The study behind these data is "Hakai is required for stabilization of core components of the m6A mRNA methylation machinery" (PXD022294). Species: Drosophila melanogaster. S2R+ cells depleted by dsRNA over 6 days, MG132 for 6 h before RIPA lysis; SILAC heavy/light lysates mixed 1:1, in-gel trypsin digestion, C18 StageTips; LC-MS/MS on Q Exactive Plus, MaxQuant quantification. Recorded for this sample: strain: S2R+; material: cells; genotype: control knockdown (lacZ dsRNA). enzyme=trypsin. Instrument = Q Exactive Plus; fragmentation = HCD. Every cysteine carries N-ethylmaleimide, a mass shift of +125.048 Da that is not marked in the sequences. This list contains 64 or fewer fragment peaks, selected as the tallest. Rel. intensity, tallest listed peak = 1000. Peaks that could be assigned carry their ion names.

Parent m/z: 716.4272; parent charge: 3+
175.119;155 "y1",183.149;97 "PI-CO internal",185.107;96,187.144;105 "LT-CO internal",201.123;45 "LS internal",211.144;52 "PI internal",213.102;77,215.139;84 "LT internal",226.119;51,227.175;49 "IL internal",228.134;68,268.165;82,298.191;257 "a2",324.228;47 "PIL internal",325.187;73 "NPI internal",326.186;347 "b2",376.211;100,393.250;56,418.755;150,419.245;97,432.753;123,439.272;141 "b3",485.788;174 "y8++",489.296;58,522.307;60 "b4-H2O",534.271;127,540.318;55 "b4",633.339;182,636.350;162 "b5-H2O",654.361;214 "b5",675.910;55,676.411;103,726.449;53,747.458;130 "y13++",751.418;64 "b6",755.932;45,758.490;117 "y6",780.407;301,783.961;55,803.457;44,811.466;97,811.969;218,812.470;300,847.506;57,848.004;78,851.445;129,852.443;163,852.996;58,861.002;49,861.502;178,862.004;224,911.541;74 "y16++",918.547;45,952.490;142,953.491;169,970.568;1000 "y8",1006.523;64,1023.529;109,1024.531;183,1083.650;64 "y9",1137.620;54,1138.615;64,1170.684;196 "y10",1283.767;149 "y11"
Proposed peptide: [Delta:H(2)C(2)]-IWLTNPILSIPDTQLLKR - high, 85%
Monoisotopic mass: 2146.2514 Da
Precursor mass error: +3.9 ppm
Share of listed intensity explained: 48%
Protein match: Glutamate synthase [NADH] (Glts, M9NFH8)
Position in protein: 636-653
Protein's organism: Drosophila melanogaster
Neutral mass: 2146.260 Da